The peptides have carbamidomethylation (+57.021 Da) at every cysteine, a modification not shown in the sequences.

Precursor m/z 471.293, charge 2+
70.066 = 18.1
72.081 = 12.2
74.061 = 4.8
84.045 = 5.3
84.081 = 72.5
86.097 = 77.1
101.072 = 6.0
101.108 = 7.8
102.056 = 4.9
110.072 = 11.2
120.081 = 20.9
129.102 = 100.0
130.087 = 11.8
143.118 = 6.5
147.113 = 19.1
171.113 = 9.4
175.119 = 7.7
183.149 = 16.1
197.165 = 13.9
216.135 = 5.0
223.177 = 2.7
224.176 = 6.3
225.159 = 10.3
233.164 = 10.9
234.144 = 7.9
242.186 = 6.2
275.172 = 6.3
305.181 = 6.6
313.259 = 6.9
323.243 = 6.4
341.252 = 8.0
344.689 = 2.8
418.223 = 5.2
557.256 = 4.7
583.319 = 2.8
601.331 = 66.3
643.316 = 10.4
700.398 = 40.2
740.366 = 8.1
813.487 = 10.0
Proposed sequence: KIVPTQGAK
Probability correct: 0.99
Close rivals: none
Monoisotopic mass: 940.5706 Da; Share of listed intensity explained: 76%; Source protein: 40S ribosomal protein S26 (BJF96_g6982, A0A444RT20); Location: 126-134; Species: Verticillium dahliae; Measured neutral mass: 940.571 Da; Order taken from the database: P4-Q6, G7-A8
Fragment ions: 147.113 = y1+, 275.172 = y3+, 601.331 = y6+, 700.398 = y7+, 813.487 = y8+, 242.186 = b2+, 341.252 = b3+, 129.102 = y1-H2O+, 130.087 = y1-NH3+, 583.319 = y6-H2O+, 224.176 = b2-H2O+, 225.159 = b2-NH3+, 323.243 = b3-H2O+, 101.108 = a1+, 313.259 = a3+, 70.066 = immonium P, 72.081 = immonium V, 74.061 = immonium T, 84.045 = immonium Q-NH3, 84.081 = immonium K-NH3, 86.097 = immonium L/I, 101.072 = immonium Q

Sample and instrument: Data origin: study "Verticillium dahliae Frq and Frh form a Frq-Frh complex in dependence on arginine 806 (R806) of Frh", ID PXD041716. Biological source: Verticillium dahliae JR2. The study tests whether the clock proteins Frq and Frh of the plant pathogenic fungus Verticillium dahliae form a complex, and whether this depends on arginine 806 of Frh. GFP pull-downs from strains expressing Frh-GFP or Frh(R806H)-GFP were compared with a wild-type control carrying free GFP, in three biological replicates. The sample: strain: JR2; material: mycelium; medium: simulated xylem medium; time: 2 days; extract: GFP pull-down eluate. Proteins were subjected to digestion with trypsin. Acquisition instrument: Q Exactive HF. Fragments with a clear isotope pattern were recalculated as singly charged ions.